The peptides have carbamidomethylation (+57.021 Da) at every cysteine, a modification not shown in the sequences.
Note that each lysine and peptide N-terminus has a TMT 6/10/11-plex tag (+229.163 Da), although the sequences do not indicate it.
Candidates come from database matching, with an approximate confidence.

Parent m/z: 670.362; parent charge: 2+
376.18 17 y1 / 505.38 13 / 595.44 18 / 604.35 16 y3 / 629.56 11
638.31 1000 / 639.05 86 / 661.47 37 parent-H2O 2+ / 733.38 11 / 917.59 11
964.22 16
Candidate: EM[+15.9949]TEVEK, probability 90%
Mods: oxidation on M2 | Molecular formula: C51[13C]8H100N10[15N]2O20S | Calculated monoisotopic mass: 1338.7107 Da | Matched intensity: 6% | Protein match: ATP-binding cassette sub-family B member 10, mitochondrial (Abcb10, Q9JI39) | Location: 335-341 | Species: Mus musculus | Measured neutral mass: 1338.709 Da

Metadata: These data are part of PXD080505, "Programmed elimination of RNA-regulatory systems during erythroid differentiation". The study's record names Homo sapiens and Mus musculus. Recorded for this sample: material: sorted blood reticulocytes; method: TMT multiplexed, SPS-MS3 with FAIMS; fraction: BPRP fraction 05. The sample was digested using trypsin. Tandem mass spectra were obtained by CID. The fragment scans are low resolution (about ±0.5 m/z).